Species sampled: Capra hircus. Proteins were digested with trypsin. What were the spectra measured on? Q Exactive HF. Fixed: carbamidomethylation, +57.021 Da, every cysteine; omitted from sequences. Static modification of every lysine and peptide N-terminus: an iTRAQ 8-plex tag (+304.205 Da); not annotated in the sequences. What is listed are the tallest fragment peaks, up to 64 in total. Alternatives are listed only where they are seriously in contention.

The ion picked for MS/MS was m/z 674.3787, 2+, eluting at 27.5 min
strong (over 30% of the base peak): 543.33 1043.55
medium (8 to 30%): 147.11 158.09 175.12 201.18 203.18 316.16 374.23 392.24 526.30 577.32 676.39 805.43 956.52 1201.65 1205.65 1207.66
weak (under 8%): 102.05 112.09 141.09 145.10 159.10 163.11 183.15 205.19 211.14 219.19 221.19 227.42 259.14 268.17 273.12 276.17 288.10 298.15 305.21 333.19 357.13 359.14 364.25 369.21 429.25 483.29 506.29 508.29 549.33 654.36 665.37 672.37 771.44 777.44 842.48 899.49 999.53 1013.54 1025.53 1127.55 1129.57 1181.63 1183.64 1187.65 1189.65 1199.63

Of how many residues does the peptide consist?
11 residues in total.

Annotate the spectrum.
175.12 y1 +R, 276.17 y2 +T, 333.19 y3 +G, 543.33 y5 +PL, 672.37 y6 +E, 771.44 y7 +V, 842.48 y8 +A, 899.49 y9 +G, 956.52 y10 +G, 392.24 b1 +S, 506.29 b3 +GG, 577.32 b4 +A, 676.39 b5 +V, 805.43 b6 +E, 158.09 y1-NH3, 259.14 y2-NH3, 316.16 y3-NH3, 429.25 y4-NH3, 526.30 y5-NH3, 654.36 y6-H2O, 364.25 a1, 549.33 a4, 777.44 a6, 665.37 precursor-H2O++, 183.15 int PL-CO, 211.14 int PL, 268.17 int PLG, 369.21 int PLGT, 102.05 E immonium, 112.09 R-NH3 immonium

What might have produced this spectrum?
SGGAVEPLGTR (confidence 99%)

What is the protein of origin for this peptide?
Zinc finger protein ZPR1 (A0A8C2NWV1), residues 331 to 341 (shared; other genes: 1).

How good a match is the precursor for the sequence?
Error -2.4 ppm vs. calculated m/z 674.3803.

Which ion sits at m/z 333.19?
m/z 333.19 = y3; the last 3 residues (GTR), charge 1+.